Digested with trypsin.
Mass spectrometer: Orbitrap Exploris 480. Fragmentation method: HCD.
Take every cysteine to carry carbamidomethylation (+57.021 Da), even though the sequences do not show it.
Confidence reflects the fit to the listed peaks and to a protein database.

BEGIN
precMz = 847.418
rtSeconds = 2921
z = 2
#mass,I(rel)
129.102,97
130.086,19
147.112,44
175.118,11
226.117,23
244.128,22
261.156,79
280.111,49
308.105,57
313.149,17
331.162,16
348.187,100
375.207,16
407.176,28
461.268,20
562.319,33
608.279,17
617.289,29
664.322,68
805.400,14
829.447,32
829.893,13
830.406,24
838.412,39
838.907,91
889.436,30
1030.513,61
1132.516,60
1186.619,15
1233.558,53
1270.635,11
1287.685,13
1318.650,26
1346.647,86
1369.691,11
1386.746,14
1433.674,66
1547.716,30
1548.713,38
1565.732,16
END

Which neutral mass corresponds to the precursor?
It comes to 1692.821 Da, via (m/z − 1.00728) × 2.

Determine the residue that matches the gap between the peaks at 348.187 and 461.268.
For a gap of 113.081, the match is leucine or isoleucine (L/I), with residue mass 113.084.

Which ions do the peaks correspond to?
129.102  y_1-18
130.086  y_1-17
147.112  y_1
226.117  internal PQ
244.128  y_2-17
261.156  y_2
280.111  a_2
308.105  b_2
331.162  y_3-17
348.187  y_3
407.176  b_3
461.268  y_4
562.319  y_5
608.279  b_11-18^2+
617.289  b_11^2+
664.322  b_5
805.400  y_8
838.412  prec-18^2+
838.907  prec-17^2+
889.436  b_7
1030.513  y_10
1132.516  b_10
1186.619  y_11
1233.558  b_11
1270.635  y_12-17
1287.685  y_12
1318.650  a_12
1346.647  b_12
1369.691  y_13-17
1386.746  y_13
1433.674  b_13
1547.716  b_14
1548.713  b_14 iso1

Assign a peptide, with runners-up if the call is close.
1. CFVTRPQGGETLSNK (0.99)

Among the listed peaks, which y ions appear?
y1, y2, y3, y4, y5, y8, y10, y11, y12 and y13.

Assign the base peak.
The annotation at m/z 348.187 is y_3, which stands for the last 3 residues (SNK), charge 1+.

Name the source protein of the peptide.
Glycine--tRNA ligase beta subunit (glyS, Q1MKQ6, Rhizobium johnstonii), residues 289 to 303 (shared; other genes: 1).